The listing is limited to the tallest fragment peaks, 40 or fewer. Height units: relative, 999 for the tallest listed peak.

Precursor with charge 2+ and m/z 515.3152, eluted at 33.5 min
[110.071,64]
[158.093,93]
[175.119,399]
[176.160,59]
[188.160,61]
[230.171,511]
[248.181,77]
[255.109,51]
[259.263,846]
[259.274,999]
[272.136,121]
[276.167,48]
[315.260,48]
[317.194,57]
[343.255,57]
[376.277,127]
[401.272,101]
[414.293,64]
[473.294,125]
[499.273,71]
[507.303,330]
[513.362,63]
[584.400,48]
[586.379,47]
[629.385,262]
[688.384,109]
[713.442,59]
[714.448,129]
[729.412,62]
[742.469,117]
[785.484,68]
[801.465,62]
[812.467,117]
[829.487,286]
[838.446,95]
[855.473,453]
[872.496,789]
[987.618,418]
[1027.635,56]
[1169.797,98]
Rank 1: (tmt)-IAVAEAAR, fairly confident
Formula: C42[13C]4H81N12[15N]O13
Calculated mass: 1028.6181 Da
Precursor mass error: -2.2 ppm
Backbone bonds with an ion: 6 of 7
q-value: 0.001
Species: Bacillus subtilis
Measured neutral mass: 1028.616 Da
Stretches of unproven order: none
Marked peaks: 175.119 y1; 317.194 y3; 343.255 b1; 414.293 b2; 513.362 b3; 584.400 b4; 713.442 b5; 158.093 y1-NH3; 315.260 a1; 230.171 whole tag

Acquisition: The sample analysed here came from Bacillus subtilis PY79. Sample conditions: strain: PY79; material: mature spores; extract: high pH reversed-phase peptide fraction; fraction: 3. Proteolysis was carried out with trypsin. Run on Orbitrap Fusion.